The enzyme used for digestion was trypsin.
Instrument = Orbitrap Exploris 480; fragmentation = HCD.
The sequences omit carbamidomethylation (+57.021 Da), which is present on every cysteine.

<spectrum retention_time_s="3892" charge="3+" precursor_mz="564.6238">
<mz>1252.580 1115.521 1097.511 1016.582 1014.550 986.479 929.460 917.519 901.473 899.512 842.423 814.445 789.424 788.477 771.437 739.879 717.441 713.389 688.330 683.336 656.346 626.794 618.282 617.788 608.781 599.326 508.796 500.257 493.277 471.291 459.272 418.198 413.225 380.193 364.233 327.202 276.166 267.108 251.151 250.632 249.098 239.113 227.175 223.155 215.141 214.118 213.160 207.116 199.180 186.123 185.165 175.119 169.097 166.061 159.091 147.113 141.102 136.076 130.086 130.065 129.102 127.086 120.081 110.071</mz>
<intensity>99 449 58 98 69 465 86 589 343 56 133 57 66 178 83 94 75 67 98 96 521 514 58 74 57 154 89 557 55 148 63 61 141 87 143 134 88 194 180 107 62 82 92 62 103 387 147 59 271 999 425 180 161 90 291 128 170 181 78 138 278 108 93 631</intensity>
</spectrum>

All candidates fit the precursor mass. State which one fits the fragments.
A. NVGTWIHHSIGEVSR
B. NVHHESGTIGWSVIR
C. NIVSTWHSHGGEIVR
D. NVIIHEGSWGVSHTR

D, peptide NVIIHEGSWGVSHTR. b and y ions with a match: 4 for A, 4 for B, 4 for C and 18 for D.

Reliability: 0.99
Fragment ions: [(110.071, "immonium H"), (159.091, "immonium W"), (175.119, "y1"), (186.123, "a2"), (199.180, "int. II-CO"), (207.116, "y3++"), (214.118, "b2"), (223.155, "int. IH-CO"), (227.175, "int. II"), (239.113, "int. HT"), (249.098, "int. HE-H2O"), (250.632, "y4++"), (251.151, "int. IH"), (267.108, "int. HE"), (276.166, "y2"), (327.202, "b3"), (364.233, "int. IIH"), (380.193, "int. IHE"), (413.225, "y3"), (493.277, "int. IIHE"), (500.257, "y4"), (599.326, "y5"), (617.788, "y11-H2O++"), (618.282, "y11-NH3++"), (626.794, "y11++"), (656.346, "y6"), (683.336, "y12++"), (739.879, "y13++"), (842.423, "y7"), (929.460, "y8"), (986.479, "y9"), (1097.511, "y10-H2O"), (1115.521, "y10"), (1252.580, "y11")]
Probably co-isolated: LVEAGRPFIK/2 at m/z 565.34, with y1 147.113, b2 213.160, y6 717.441, y7 788.477, y8 917.519, y9 1016.582